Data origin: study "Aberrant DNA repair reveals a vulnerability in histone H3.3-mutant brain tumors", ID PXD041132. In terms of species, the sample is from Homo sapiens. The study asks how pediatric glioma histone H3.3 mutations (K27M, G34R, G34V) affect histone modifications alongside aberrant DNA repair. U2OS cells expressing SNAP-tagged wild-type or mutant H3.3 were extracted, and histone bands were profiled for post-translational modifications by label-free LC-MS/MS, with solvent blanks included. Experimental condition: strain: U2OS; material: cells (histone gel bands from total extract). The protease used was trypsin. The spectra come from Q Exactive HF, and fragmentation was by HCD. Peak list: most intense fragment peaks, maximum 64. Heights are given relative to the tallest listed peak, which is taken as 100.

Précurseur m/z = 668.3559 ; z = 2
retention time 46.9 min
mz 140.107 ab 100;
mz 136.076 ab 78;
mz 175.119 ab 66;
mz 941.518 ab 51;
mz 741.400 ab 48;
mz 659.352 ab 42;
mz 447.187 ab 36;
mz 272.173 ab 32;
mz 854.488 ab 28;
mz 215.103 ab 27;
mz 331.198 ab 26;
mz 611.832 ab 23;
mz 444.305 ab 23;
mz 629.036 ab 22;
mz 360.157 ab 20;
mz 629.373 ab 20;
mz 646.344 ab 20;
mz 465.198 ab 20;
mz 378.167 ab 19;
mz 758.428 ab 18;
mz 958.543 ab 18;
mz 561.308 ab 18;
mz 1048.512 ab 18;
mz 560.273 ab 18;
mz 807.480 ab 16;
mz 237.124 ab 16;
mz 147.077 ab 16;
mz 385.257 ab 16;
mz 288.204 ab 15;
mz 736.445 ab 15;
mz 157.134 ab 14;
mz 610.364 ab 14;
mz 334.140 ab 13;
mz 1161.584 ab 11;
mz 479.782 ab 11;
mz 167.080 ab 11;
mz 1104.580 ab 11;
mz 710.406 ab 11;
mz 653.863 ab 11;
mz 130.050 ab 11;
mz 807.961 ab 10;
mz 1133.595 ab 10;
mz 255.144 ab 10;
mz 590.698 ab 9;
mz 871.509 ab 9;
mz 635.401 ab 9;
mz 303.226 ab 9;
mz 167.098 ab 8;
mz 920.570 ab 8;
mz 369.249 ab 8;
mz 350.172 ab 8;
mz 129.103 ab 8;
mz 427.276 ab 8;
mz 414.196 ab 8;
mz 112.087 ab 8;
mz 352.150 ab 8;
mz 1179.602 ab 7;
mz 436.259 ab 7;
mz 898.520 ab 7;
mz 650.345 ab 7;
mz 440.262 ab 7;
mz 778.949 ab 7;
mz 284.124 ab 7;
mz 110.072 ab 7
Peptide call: (ac)-ATYSLANERLR
Confidence: almost certain, 99%
Close rivals: none in contention
Chemical formula: C57H94N18O19 | Calculated mass: 1334.6943 Da | Matched intensity: 57% | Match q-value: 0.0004 | From protein: Mediator of RNA polymerase II transcription subunit 11 (MED11, Q9P086) | Neutral mass: 1334.697 Da | Order not fixed by the main ion series: A6-E8
Fragment annotation:
mz,ion
112.09,Imm-R-NH3
136.08,Imm-Y
175.12,y1
215.10,b2
288.20,y2
334.14,int. TYS-H2O
350.17,a3
352.15,int. TYS
360.16,b3-H2O
378.17,b3
427.28,y3-NH3
436.26,y7 2+
444.31,y3
447.19,b4-H2O
465.20,b4
560.27,b5-H2O
561.31,y9 2+
611.83,y10 2+
659.35,precursor-H2O 2+
741.40,y6-NH3
758.43,y6
854.49,y7-NH3
871.51,y7
941.52,y8-NH3
958.54,y8
1048.51,b9
1104.58,y9-NH3
1133.60,a10
1161.58,b10